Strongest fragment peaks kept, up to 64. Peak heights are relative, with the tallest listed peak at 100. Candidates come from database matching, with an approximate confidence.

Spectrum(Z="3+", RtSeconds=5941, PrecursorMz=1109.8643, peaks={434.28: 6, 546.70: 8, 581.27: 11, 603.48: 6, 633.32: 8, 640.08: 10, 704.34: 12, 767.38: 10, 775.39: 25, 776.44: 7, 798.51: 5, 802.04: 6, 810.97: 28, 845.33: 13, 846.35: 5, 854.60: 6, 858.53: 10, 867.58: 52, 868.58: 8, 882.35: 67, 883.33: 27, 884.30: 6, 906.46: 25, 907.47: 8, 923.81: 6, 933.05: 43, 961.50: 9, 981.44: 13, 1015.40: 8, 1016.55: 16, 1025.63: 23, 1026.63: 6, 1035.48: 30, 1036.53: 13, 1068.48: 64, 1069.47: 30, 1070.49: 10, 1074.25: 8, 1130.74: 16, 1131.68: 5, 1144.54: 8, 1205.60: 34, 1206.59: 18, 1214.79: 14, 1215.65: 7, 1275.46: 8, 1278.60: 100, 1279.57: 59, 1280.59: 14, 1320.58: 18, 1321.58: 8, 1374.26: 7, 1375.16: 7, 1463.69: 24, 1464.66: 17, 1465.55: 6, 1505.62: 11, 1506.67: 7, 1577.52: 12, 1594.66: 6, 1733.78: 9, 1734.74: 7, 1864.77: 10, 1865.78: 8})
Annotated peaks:
* 581.27 = y4
* 767.38 = y5 +W
* 882.35 = y6 +D
* 981.44 = y7 +V
* 1068.48 = y8 +S
* 1278.60 = y10 +PI
* 640.08 = y10^2
* 1463.69 = y12 +GQ
* 1594.66 = y13 +M
* 854.60 = y14^2 +L
* 434.28 = b1 +[TMTpro]-E
* 633.32 = b3 +AQ
* 704.34 = b4 +A
* 775.39 = b5 +A
* 906.46 = b6 +M
* 1035.48 = b7 +E
* 546.70 = b8^2 +G
* 1205.60 = b9 +L
* 603.48 = b9^2
* 1320.58 = b10 +N[Deamidated]
* 1505.62 = b12 +GQ
* 810.97 = b13^2 +D
* 1733.78 = b14 +L
* 867.58 = b14^2
* 1864.77 = b15 +M
* 933.05 = b15^2
* 961.50 = b16^2 +G
* 1025.63 = b17^2 +Q
* 1074.25 = b18^2 +P
* 1130.74 = b19^2 +I
* 1374.26 = b23^2
* 1577.52 = b26^2 +C[Carbamidomethyl]FV
* 845.33 = y14-H2O^2
* 802.04 = b13-H2O^2
* 858.53 = b14-H2O^2
* 1016.55 = b17-H2O^2
* 1214.79 = b21-H2O^2
* 776.44 = b5+i
* 883.33 = y6+i
* 907.47 = b6+i
* 1036.53 = b7+i
* 1069.47 = y8+i
* 1206.59 = b9+i
* 1279.57 = y10+i
* 1321.58 = b10+i
* 1464.66 = y12+i
* 1506.67 = b12+i
* 1734.74 = b14+i
* 1865.78 = b15+i
Suggested sequence: [TMTpro]-EAQAAMEGLN[Deamidated]GQDLMGQPISVDWC[Carbamidomethyl]FVR
Posterior probability: 95%
Close rivals: none
Chemical formula: C137[13C]7H224N36[15N]2O46S3; Monoisotopic mass: 3326.5695 Da; Explained intensity: 90%; Protein: RNA-binding protein 8A (RBM8A, Q9Y5S9); Species: Homo sapiens; Observed mass: 3326.571 Da; Order not fixed by the main ion series: A2-Q3, G11-Q12, C24-V26

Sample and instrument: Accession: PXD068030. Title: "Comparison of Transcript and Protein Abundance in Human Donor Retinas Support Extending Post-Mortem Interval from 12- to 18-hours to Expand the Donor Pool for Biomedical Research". The specimen is from Homo sapiens. The sample: material: retina (macular punch inferior to fovea); mixed in multiplex: post-mortem interval 12 h and 18 h, 7 donors; fraction: high pH fraction 24% acetonitrile. The peptides come from proteins digested with trypsin. Recorded with CID fragmentation (instrument: Orbitrap Eclipse). Expect fragment mass errors of up to 0.5 m/z.